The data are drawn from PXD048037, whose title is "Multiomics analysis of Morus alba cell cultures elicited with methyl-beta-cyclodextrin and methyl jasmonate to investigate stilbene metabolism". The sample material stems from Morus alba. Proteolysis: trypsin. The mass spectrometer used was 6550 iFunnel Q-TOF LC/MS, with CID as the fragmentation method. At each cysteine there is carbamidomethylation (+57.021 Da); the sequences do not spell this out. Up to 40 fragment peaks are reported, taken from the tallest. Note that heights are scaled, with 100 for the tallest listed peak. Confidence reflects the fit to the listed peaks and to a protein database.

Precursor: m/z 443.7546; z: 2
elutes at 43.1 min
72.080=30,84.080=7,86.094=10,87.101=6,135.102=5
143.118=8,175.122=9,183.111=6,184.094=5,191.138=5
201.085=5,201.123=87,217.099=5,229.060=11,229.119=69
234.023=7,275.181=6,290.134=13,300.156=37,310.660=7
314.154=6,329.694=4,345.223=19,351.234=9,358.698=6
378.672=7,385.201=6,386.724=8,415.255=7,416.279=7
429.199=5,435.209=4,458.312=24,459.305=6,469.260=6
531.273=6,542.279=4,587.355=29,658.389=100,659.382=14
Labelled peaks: 175.122 (y1 +R) | 345.223 (y3 +AV) | 458.312 (y4 +I) | 587.355 (y5 +E) | 658.389 (y6 +A) | 329.694 (y6++) | 229.119 (b2 +DL) | 300.156 (b3 +A) | 429.199 (b4 +E) | 542.279 (b5 +I) | 201.123 (a2) | 201.085 (internal AE) | 72.080 (immonium V) | 86.094 (immonium L/I)
ID: DLAEIAVR
Chance of being right: 98%
Modified residues: none
Chemical formula: C38H67N11O13
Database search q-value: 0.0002
Measured neutral mass: 885.495 Da